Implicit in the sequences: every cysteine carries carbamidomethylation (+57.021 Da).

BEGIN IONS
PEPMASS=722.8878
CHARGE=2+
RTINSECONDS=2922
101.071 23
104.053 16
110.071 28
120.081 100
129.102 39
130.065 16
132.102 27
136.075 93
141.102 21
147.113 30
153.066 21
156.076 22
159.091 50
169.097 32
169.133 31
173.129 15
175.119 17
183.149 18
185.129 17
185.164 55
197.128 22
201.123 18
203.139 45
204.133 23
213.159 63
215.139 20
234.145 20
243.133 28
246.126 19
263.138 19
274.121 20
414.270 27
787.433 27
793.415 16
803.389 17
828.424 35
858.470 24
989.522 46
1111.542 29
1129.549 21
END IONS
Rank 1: APPPGLYSGTSTLAL
Confidence: 0.85
Modified residues: none
Formula: C66H105N15O21
Monoisotopic mass: 1443.7609 Da
Mass error: +0.1 ppm
Bond coverage: 4 of 14
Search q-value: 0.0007
Termini: one end was not made by the enzyme
Order not fixed by the main ion series: A1-P2, P3-T12
Assigned peaks:
  132.102 y1+
  203.139 y2+
  169.097 b2+
  1129.549 b12+
  185.129 y2-H2O+
  1111.542 b12-H2O+
  141.102 a2+
  136.075 imm Y

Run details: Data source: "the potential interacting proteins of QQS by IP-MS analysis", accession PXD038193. Sample: Arabidopsis thaliana. Recorded for this sample: material: anthers; time: flower stage 12-15; genotype: QQS overexpression (35S:QQS-GFP); extract: anti-GFP immunoprecipitation. Proteins were digested with trypsin. Tandem mass spectra were obtained on LTQ by means of HCD fragmentation.